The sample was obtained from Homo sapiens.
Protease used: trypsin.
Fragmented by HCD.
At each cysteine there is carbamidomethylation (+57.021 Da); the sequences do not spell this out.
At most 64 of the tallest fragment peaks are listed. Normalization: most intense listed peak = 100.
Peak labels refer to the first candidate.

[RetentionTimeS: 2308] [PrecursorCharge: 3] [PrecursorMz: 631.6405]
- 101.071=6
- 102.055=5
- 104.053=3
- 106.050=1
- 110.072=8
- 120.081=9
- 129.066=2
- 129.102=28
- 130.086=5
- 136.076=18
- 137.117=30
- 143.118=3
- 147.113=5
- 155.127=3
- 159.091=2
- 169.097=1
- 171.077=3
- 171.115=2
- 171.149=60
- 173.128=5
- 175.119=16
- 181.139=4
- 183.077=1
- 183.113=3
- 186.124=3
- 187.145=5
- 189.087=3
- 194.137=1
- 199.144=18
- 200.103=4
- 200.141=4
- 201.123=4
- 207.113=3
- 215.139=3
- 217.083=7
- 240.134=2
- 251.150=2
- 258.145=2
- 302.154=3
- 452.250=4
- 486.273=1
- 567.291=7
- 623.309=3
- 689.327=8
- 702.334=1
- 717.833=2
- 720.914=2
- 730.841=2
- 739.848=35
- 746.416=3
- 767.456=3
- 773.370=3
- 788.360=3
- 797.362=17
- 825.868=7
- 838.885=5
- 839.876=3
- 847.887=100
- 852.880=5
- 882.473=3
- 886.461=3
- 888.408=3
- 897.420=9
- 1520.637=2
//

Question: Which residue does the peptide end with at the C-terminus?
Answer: Arginine, symbol R.

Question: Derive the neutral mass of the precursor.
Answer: 1891.900 Da, i.e. (m/z − 1.00728) × 3.

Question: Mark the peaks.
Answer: y1 175.119, y7(2+) 452.250, y9(2+) 567.291, y11(2+) 689.327, y12(2+) 739.848, y13(2+) 797.362, y14(2+) 847.887, y15(2+) 897.420, b2 199.144, y5-NH3 702.334, y6-NH3 773.370, y7-NH3 886.461, y12-H2O(2+) 730.841, y13-H2O(2+) 788.360, y14-H2O(2+) 838.885, y15-H2O(2+) 888.408, a2 171.149, int(VT-CO) 173.128, int(VT-H2O) 183.113, int(TD-CO) 189.087, int(VT) 201.123, int(TD) 217.083, immonium Q 101.071, immonium E 102.055, immonium M 104.053

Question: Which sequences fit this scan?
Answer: VVTDTDETELARQMER
Confidence: 99%

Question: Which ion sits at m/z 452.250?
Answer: Ion y7(2+) is the peak at m/z 452.250: the last 7 residues (LARQMER), charge 2+.

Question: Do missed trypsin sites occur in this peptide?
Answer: 1 altogether: after R12.